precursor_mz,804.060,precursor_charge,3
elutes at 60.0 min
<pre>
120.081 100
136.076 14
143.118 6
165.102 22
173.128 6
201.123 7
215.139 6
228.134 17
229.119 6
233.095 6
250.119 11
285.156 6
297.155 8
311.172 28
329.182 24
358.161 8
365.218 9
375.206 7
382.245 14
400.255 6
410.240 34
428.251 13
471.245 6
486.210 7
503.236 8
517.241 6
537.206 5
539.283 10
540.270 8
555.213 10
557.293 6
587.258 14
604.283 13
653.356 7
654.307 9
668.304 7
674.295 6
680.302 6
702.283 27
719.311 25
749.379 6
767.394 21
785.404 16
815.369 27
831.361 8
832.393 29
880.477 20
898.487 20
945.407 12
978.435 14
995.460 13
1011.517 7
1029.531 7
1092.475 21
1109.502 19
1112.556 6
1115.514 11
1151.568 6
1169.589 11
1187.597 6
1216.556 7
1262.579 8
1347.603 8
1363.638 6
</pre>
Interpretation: GGLTVEDLIMTGINYLDTHSNF
Estimated probability: 90%
Close rivals: none in contention
Elemental formula: C106H164N26O36S
Calculated mass: 2409.1522 Da
Matched intensity: 65%
Cleavages seen: 8 of 21
Source protein: Outer dynein arm-docking complex subunit 4 (ODAD4, Q96NG3)
Protein positions: 217-238
Protein's organism: Homo sapiens
Precursor neutral mass: 2409.158 Da
Assignments: 228.13 (b3), 329.18 (b4), 428.25 (b5), 557.29 (b6), 785.40 (b8), 898.49 (b9), 1029.53 (b10), 1187.60 (b12), 486.21 (y4-H2O), 587.26 (y5-H2O), 702.28 (y6-H2O), 815.37 (y7-H2O), 978.44 (y8-H2O), 1092.48 (y9-H2O), 1262.58 (y11-H2O), 1363.64 (y12-H2O), 311.17 (b4-H2O), 410.24 (b5-H2O), 539.28 (b6-H2O), 654.31 (b7-H2O), 767.39 (b8-H2O), 880.48 (b9-H2O), 1011.52 (b10-H2O), 1112.56 (b11-H2O), 1169.59 (b12-H2O), 400.26 (a5), 173.13 (int TV-CO), 201.12 (int TV), 215.14 (int LT), 229.12 (int VE), 233.10 (int MT), 285.16 (int GIN), 358.16 (int EDL), 471.25 (int EDLI), 120.08 (imm F), 136.08 (imm Y)

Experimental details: The sample analysed here came from Homo sapiens. Precursor fragmentation: HCD.